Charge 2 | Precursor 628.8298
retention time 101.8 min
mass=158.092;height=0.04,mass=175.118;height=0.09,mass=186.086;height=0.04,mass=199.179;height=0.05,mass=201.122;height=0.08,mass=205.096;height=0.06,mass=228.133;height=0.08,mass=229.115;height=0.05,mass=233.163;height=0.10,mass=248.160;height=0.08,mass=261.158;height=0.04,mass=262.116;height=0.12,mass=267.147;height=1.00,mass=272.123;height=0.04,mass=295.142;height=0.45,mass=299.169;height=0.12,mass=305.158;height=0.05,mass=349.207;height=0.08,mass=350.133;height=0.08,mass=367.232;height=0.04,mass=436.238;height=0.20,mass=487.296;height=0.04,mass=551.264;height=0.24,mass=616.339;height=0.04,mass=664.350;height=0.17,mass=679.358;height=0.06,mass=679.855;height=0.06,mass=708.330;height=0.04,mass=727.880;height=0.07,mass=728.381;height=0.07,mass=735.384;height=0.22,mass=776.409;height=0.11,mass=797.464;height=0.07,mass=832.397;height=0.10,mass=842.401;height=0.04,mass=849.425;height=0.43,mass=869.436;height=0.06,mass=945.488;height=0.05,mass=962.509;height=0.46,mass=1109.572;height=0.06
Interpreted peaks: int NA-CO = 158.092, int NA = 186.086, int ID-CO = 201.122, int LN = 228.133, int ID = 229.115, int FL-CO = 233.163, y2 = 248.160, int FL = 261.158, a2 = 267.147, b2 = 295.142, int LNA = 299.169, y3 = 349.207, y4 = 436.238, y5 = 551.264, y6 = 664.350, y7 = 735.384, y8-NH3 = 832.397, y8 = 849.425, y9-NH3 = 945.488, y9 = 962.509, y10 = 1109.572
Best hit: FFLNAIDSTTK
Chance of being right: 99%
Modified residues: none
Molecular formula: C58H89N13O18
Error: +0.2 ppm
Backbone bonds with an ion: 9 of 10
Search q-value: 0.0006
Stretches of unproven order: T10-K11

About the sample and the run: The protease here was trypsin. Instrument: Q Exactive.